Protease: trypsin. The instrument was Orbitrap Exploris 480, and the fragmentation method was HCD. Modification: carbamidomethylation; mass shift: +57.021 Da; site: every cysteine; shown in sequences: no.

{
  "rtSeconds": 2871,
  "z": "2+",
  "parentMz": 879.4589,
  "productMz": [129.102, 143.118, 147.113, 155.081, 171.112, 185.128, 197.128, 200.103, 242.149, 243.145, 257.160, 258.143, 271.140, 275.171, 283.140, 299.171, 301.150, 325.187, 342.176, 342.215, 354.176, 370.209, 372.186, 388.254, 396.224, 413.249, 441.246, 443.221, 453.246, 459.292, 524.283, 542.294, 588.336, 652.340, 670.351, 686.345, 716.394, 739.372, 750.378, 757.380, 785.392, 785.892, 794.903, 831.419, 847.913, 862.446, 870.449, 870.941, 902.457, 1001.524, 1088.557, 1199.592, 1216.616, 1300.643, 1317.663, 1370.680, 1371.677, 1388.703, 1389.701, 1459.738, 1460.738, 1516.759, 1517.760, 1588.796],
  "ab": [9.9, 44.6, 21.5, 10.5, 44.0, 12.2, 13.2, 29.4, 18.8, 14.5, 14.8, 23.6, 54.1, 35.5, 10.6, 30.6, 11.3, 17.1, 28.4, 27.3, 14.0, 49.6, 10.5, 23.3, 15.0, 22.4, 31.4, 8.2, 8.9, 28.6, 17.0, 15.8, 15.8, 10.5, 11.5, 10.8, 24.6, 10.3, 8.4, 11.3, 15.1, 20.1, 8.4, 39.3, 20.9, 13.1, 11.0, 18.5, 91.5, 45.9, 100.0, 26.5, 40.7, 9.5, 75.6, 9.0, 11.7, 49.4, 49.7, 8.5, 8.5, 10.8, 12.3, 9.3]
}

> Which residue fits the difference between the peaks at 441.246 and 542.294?
Spacing 101.048 -> threonine (T), residue mass 101.048.

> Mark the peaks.
y(1)-18 = 129.102 | a(2) = 143.118 | y(1) = 147.113 | b(2) = 171.112 | int(AI) = 185.128 | int(AGA) = 200.103 | b(3) = 242.149 | y(2)-18 = 257.160 | y(2)-17 = 258.143 | int(AGAA) = 271.140 | y(2) = 275.171 | int(ATQ-18) = 283.140 | b(4) = 299.171 | int(ATQ) = 301.150 | a(5) = 342.215 | b(5) = 370.209 | int(AATQ) = 372.186 | y(3) = 388.254 | a(6) = 413.249 | b(6) = 441.246 | y(4) = 459.292 | b(7)-18 = 524.283 | b(7) = 542.294 | y(5) = 588.336 | b(8)-18 = 652.340 | b(8) = 670.351 | y(13)-17^2 = 686.345 | y(6) = 716.394 | b(9)-18 = 739.372 | b(9) = 757.380 | y(16)-18^2 = 785.392 | y(16)-17^2 = 785.892 | y(7) = 831.419 | prec-18^2 = 870.449 | prec-17^2 = 870.941 | y(8) = 902.457 | y(9) = 1001.524 | y(10) = 1088.557 | y(11)-17 = 1199.592 | y(11) = 1216.616 | y(12)-17 = 1300.643 | y(12) = 1317.663 | y(13)-17 = 1371.677 | y(13) = 1388.703 | y(13) iso1 = 1389.701 | y(14) = 1459.738 | y(14) iso1 = 1460.738 | y(15) = 1516.759 | y(15) iso1 = 1517.760

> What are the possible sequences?
AVAGAATQSVADQEAIQK 0.99